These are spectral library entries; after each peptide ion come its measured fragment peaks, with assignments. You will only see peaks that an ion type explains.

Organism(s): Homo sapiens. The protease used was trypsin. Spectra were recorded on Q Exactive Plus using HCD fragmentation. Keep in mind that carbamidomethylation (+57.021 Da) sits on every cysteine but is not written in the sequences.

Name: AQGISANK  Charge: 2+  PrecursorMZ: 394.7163
(84.045 697) <Q-NH3 immonium>
(84.081 1257) <K-NH3 immonium>
(86.097 1942) <L/I immonium>
(101.071 655) <Q immonium>
(129.102 2852) <y1-H2O>
(130.086 648) <y1-NH3>
(147.113 1395) <y1>
(171.112 521) <GI internal>
(172.108 616) <a2>
(183.076 4551) <b2-NH3>
(200.103 5649) <b2>
(244.128 894) <y2-NH3>
(257.123 1083) <b3>
(261.155 1893) <y2>
(332.192 1345) <y3>
(350.192 2024) <y7-H2O++>
(419.226 3635) <y4>
(532.306 717) <y5>
(589.329 10000) <y6>
(700.361 2435) <y7-NH3>
Chance of being right: 99%

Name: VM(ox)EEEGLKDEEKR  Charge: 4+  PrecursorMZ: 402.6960
(175.119 8730) <y1>
(207.627 9672) <y3-H2O++>
(272.148 5816) <y4-H2O++>
(303.212 5910) <y2>
(386.695 6193) <p-CH4SO++++>
(386.944 5295) <p-CH4SO++++ M+1>
(487.766 9918) <y8++>
(543.284 4406) <y4-H2O>
(552.288 5512) <y9++>
(561.300 5037) <y4>
(616.812 7201) <y10++>
(676.327 10000) <y5>
(681.332 3676) <y11++>
Chance of being right: 99%

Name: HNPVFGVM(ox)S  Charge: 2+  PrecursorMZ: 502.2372
(70.066 9462) <P immonium>
(72.081 10000) <V immonium>
(88.040 1439) <y1-H2O>
(110.072 4625) <H immonium>
(120.081 3212) <F immonium>
(189.087 2945) <y2-CH4SO>
(235.074 3245) <y2-H2O>
(252.109 8333) <b2>
(253.086 7541) <y2>
(326.664 1479) <b6++>
(448.229 2371) <b4>
(652.319 7143) <b6>
(723.392 1681) <a7>
(751.388 6962) <b7>
Chance of being right: 99%

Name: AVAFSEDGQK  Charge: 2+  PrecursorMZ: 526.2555
(84.081 3108) <K-NH3 immonium>
(120.081 1772) <F immonium>
(129.102 4570) <y1-H2O>
(130.086 1106) <y1-NH3>
(143.118 10000) <a2>
(147.113 1615) <y1>
(171.112 7017) <b2>
(242.149 1655) <b3>
(332.192 1794) <y3>
(663.292 3811) <y6>
(810.357 2915) <y7>
(881.398 6660) <y8>
Chance of being right: 99%

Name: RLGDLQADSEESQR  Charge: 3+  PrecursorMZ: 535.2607
(175.119 1738) <y1>
(187.071 753) <AD internal>
(217.081 903) <SE internal>
(342.194 706) <b6++>
(390.208 3121) <y3>
(442.240 10000) <b4>
(501.241 710) <y4-H2O>
(519.251 5481) <y4>
(555.324 7274) <b5>
(630.282 705) <y5-H2O>
(648.293 2994) <y5>
(655.388 898) <a6>
(683.382 5746) <b6>
(726.426 885) <a7>
(735.325 5960) <y6>
(754.420 1447) <b7>
(832.341 986) <y7-H2O>
(850.350 4951) <y7>
(852.427 639) <b8-NH3>
(869.445 2063) <b8>
(903.378 1071) <y8-H2O>
(921.388 5063) <y8>
Chance of being right: 99%

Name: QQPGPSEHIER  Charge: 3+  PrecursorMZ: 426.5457
(101.071 2896) <a1>
(110.071 4573) <H immonium>
(127.087 2330) <PG-CO internal>
(155.081 3159) <PG internal>
(175.119 4312) <y1>
(239.114 3875) <b2-H2O>
(240.097 3564) <b2-NH3>
(277.655 2683) <y4++>
(304.161 2115) <y2>
(341.172 3635) <y9+++>
(417.249 3132) <y3>
(420.541 4351) <p-H2O+++>
(434.219 9072) <y7++>
(462.730 7612) <y8++>
(511.256 10000) <y9++>
(554.304 4392) <y4>
(683.347 1808) <y5>
(770.378 2803) <y6>
(867.432 2693) <y7>
(924.451 4692) <y8>
Chance of being right: 99%